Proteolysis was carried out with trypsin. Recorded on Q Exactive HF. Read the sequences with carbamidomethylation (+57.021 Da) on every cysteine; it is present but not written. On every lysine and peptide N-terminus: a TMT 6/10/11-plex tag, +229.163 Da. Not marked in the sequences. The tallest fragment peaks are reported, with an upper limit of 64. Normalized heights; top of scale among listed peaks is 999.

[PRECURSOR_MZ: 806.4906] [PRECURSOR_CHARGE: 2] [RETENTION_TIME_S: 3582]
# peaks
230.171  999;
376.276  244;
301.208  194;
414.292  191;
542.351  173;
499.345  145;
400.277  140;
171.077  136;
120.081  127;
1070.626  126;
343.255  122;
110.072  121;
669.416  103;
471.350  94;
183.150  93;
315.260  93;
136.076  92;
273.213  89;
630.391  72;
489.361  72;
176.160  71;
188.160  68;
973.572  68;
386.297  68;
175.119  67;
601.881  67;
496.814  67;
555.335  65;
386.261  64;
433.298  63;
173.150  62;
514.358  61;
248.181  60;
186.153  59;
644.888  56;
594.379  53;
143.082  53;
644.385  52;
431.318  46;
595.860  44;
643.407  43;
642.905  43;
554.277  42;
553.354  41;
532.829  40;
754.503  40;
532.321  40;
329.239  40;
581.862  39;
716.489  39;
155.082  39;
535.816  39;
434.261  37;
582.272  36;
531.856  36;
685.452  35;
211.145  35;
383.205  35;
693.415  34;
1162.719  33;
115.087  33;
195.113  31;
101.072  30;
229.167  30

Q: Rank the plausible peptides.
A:
1) ALQPPCNLLK, 99%

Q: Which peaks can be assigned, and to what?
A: 376.276 (y1+), 489.361 (y2+), 716.489 (y4+), 973.572 (y6+), 1070.626 (y7+), 535.816 (y7++), 301.208 (b1+), 414.292 (b2+), 542.351 (b3+), 471.350 (y2-H2O+), 273.213 (a1+), 386.297 (a2+), 514.358 (a3+), 582.272 (int PPCNL), 101.072 (imm Q), 230.171 (intact tag)

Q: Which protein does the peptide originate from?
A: Long-chain-fatty-acid--CoA ligase 6 (Acsl6, Q91WC3), residues 50 to 59.

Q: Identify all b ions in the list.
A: b1, b2 and b3.

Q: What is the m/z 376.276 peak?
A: m/z 376.276 = y1+; the last residue (K), charge 1+.